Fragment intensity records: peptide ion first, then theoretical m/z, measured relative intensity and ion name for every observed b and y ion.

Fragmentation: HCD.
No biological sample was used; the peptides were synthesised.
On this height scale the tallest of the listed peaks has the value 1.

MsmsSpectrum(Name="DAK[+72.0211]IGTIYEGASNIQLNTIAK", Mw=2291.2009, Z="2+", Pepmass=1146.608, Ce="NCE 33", peakList=[(147.113,0.053,"y1"),(187.071,0.033,"b2"),(218.150,0.079,"y2"),(331.234,0.031,"y3"),(387.187,1.000,"b3"),(432.282,0.066,"y4"),(500.271,0.152,"b4"),(546.325,0.139,"y5"),(557.293,0.036,"b5"),(658.341,0.051,"b6"),(659.409,0.120,"y6"),(771.425,0.023,"b7"),(787.467,0.125,"y7"),(900.551,0.053,"y8"),(1014.594,0.050,"y9"),(1101.626,0.096,"y10"),(1172.663,0.042,"y11"),(1191.589,0.025,"b11"),(1229.685,0.161,"y12"),(1358.727,0.107,"y13"),(1505.748,0.032,"b14"),(1521.791,0.196,"y14"),(1634.875,0.033,"y15"),(1792.944,0.086,"y17"),(1906.028,0.018,"y18")])

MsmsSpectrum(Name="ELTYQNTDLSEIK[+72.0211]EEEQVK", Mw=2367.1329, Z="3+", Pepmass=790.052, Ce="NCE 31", peakList=[(147.113,0.929,"y1"),(243.134,0.297,"b2"),(246.181,0.275,"y2"),(344.182,0.178,"b3"),(374.240,0.136,"y3"),(481.245,0.122,"y7^2"),(503.282,0.423,"y4"),(507.245,0.086,"b4"),(537.787,0.044,"y8^2"),(632.325,0.331,"y5"),(635.304,0.074,"b5"),(749.346,0.068,"b6"),(761.368,1.000,"y6"),(804.394,0.036,"b13^2"),(931.455,0.009,"y15^2"),(961.484,0.907,"y7"),(965.421,0.241,"b8"),(997.957,0.004,"b16^2"),(1074.568,0.325,"y8"),(1078.505,0.115,"b9"),(1165.537,0.083,"b10"),(1203.610,0.136,"y9"),(1290.642,0.127,"y10"),(1294.580,0.019,"b11"),(1403.726,0.018,"y11"),(1407.664,0.008,"b12"),(1518.753,0.019,"y12"),(1619.801,0.027,"y13")])

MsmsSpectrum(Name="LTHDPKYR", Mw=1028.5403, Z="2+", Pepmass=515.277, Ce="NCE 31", peakList=[(175.119,0.234,"y1"),(215.139,0.256,"b2"),(338.182,0.115,"y2"),(352.198,0.002,"b3"),(408.212,0.322,"y6^2"),(458.735,0.060,"y7^2"),(466.277,0.043,"y3"),(467.225,0.364,"b4"),(563.330,0.006,"y4"),(678.357,0.008,"y5"),(815.416,1.000,"y6"),(855.436,0.001,"b7"),(916.464,0.550,"y7")])

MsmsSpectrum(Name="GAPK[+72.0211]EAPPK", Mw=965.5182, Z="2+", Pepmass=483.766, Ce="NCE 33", peakList=[(129.066,0.107,"b2"),(147.113,0.534,"y1"),(226.119,0.123,"b3"),(244.166,1.000,"y2"),(341.218,0.135,"y3"),(412.255,0.232,"y4"),(555.277,0.329,"b5"),(723.367,0.142,"b7")])

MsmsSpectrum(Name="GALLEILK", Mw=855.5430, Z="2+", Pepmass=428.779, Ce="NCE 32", peakList=[(129.066,0.425,"b2"),(147.113,0.320,"y1"),(242.150,0.323,"b3"),(260.197,0.259,"y2"),(308.207,0.013,"y5^2"),(355.234,0.009,"b4"),(364.749,0.113,"y6^2"),(373.281,0.172,"y3"),(400.268,0.008,"y7^2"),(484.277,0.013,"b5"),(502.324,0.574,"y4"),(597.361,0.012,"b6"),(615.408,1.000,"y5"),(710.445,0.019,"b7"),(728.492,0.574,"y6"),(799.529,0.004,"y7")])

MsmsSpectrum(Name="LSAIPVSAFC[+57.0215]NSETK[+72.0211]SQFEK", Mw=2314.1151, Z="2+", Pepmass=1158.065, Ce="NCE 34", peakList=[(147.113,0.198,"y1"),(201.123,0.213,"b2"),(272.160,1.000,"b3"),(276.155,0.131,"y2"),(385.245,0.131,"b4"),(423.224,0.185,"y3"),(551.282,0.126,"y4"),(638.314,0.476,"y5"),(838.430,0.887,"y6"),(939.478,0.389,"y7"),(1068.521,0.232,"y8"),(1155.553,0.174,"y9"),(1269.596,0.262,"y10")])

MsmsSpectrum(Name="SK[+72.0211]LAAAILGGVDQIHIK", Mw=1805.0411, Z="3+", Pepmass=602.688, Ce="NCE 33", peakList=[(147.113,0.144,"y1"),(201.123,0.038,"b3^2"),(260.197,0.101,"y2"),(272.160,0.024,"b5^2"),(288.155,0.392,"b2"),(377.216,0.026,"y6^2"),(397.256,0.267,"y3"),(401.239,0.205,"b3"),(420.763,0.026,"b8^2"),(449.274,0.017,"b9^2"),(455.261,0.054,"y8^2"),(472.277,0.082,"b4"),(483.772,0.086,"y9^2"),(510.340,0.062,"y4"),(527.319,0.042,"b11^2"),(540.314,0.083,"y10^2"),(543.314,0.136,"b5"),(614.351,0.444,"b6"),(638.398,0.149,"y5"),(727.435,0.229,"b7"),(753.425,0.307,"y6"),(852.494,0.059,"y7"),(909.515,0.208,"y8"),(966.537,1.000,"y9"),(1079.621,0.353,"y10"),(1192.705,0.054,"y11"),(1263.742,0.018,"y12")])

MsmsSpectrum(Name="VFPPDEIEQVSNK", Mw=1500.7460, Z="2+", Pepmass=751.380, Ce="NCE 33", peakList=[(147.113,0.209,"y1"),(247.144,0.086,"b2"),(261.156,0.076,"y2"),(348.188,0.145,"y3"),(447.256,0.055,"y4"),(575.315,0.043,"y5"),(579.786,0.223,"y10^2"),(628.312,1.000,"y11^2"),(704.357,0.052,"y6"),(817.441,0.057,"y7"),(946.484,0.050,"y8"),(1061.511,0.082,"y9"),(1158.564,0.298,"y10"),(1255.616,0.126,"y11")])

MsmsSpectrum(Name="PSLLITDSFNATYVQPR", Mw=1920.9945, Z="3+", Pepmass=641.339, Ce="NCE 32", peakList=[(175.119,0.912,"y1"),(185.092,0.171,"b2"),(200.619,0.038,"y3^2"),(272.172,0.619,"y2"),(298.176,0.405,"b3"),(400.230,0.483,"y3"),(411.260,0.528,"b4"),(417.727,0.165,"y7^2"),(499.299,1.000,"y4"),(524.344,0.330,"b5"),(625.392,0.068,"b6"),(662.362,0.907,"y5"),(740.419,0.253,"b7"),(763.410,0.519,"y6"),(812.920,0.025,"y14^2"),(827.451,0.069,"b8"),(834.447,0.267,"y7"),(869.462,0.025,"y15^2"),(948.490,0.164,"y8"),(974.519,0.029,"b9"),(1088.562,0.307,"b10"),(1095.558,0.051,"y9")])

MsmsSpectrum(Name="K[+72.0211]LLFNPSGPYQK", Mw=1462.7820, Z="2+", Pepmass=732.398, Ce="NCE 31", peakList=[(147.113,0.707,"y1"),(275.171,0.303,"y2"),(314.207,1.000,"b2"),(388.701,0.102,"y7^2"),(427.292,0.837,"b3"),(438.235,0.381,"y3"),(519.256,0.146,"y9^2"),(535.287,0.228,"y4"),(574.360,0.037,"b4"),(592.309,0.216,"y5"),(632.340,0.108,"y11^2"),(679.341,0.179,"y6"),(688.403,0.090,"b5"),(776.394,0.836,"y7"),(890.437,0.360,"y8"),(1026.562,0.120,"b9"),(1037.505,0.417,"y9"),(1150.589,0.698,"y10"),(1263.673,0.167,"y11")])

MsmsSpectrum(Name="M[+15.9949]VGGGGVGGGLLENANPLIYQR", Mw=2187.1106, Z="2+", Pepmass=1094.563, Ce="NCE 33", peakList=[(175.119,0.316,"y1"),(247.111,0.094,"b2"),(303.178,0.224,"y2"),(304.133,0.088,"b3"),(361.154,0.062,"b4"),(418.175,0.058,"b5"),(466.241,0.937,"y3"),(475.197,0.133,"b6"),(574.265,0.127,"b7"),(579.325,0.294,"y4"),(692.409,0.044,"y5"),(789.462,1.000,"y6"),(903.505,0.306,"y7"),(974.542,0.269,"y8"),(1088.585,0.439,"y9"),(1217.627,0.658,"y10"),(1330.711,0.442,"y11"),(1443.795,0.165,"y12"),(1500.817,0.227,"y13"),(1557.838,0.265,"y14"),(1614.860,0.865,"y15"),(1713.928,0.089,"y16"),(1770.950,0.080,"y17"),(1827.971,0.063,"y18"),(1884.993,0.082,"y19"),(1942.014,0.085,"y20")])

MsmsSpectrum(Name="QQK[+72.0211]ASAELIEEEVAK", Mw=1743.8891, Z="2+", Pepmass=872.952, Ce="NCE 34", peakList=[(147.113,0.694,"y1"),(218.150,0.636,"y2"),(257.124,0.535,"b2"),(317.218,0.328,"y3"),(446.261,0.338,"y4"),(575.304,0.255,"y5"),(817.430,0.504,"y7"),(930.514,0.248,"y8"),(1059.557,0.285,"y9"),(1130.594,0.386,"y10"),(1217.626,1.000,"y11"),(1288.663,0.854,"y12"),(1488.779,0.348,"y13")])

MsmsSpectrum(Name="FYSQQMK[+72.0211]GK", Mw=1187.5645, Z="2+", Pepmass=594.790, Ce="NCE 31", peakList=[(147.113,1.000,"y1"),(204.134,0.156,"y2"),(311.139,0.137,"b2"),(396.208,0.027,"y6^2"),(398.171,0.073,"b3"),(404.250,0.182,"y3"),(439.724,0.043,"y7^2"),(493.226,0.022,"b7^2"),(535.291,0.112,"y4"),(663.349,0.131,"y5"),(791.408,0.050,"y6"),(878.440,0.526,"y7"),(1041.503,0.069,"y8"),(1042.466,0.041,"b8")])